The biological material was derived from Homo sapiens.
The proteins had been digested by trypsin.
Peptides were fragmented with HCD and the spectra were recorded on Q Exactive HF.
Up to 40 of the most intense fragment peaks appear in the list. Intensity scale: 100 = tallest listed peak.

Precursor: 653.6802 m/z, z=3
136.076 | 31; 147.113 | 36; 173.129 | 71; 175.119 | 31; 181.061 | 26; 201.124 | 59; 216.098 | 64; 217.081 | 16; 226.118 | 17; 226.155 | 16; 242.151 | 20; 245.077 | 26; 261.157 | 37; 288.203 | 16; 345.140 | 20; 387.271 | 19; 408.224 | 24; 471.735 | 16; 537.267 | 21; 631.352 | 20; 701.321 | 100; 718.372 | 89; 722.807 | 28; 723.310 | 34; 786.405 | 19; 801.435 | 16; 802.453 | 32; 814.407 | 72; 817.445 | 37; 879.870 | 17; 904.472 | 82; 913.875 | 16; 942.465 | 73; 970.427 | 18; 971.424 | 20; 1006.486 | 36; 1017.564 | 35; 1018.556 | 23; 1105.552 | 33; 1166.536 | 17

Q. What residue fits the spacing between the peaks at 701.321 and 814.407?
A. Subtraction gives 113.086, which matches the residue mass of leucine or isoleucine (L/I) (113.084).

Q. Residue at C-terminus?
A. Lysine, written K.

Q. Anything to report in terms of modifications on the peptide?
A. No.

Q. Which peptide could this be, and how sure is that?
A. QRDETALQLSVSQEQVK
Confidence in the match: 99%
Next best: none close

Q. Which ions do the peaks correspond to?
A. 147.113 y1 | 173.129 internal LS-CO | 201.124 internal LS | 216.098 internal SQ | 217.081 internal DE-CO | 242.151 internal LQ | 245.077 internal DE | 345.140 internal SQE | 471.735 b8²⁺ | 701.321 b6 | 718.372 y6 | 814.407 b7 | 817.445 y7 | 904.472 y8 | 942.465 b8 | 1017.564 y9

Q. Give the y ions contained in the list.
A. y1, y6, y7, y8 and y9.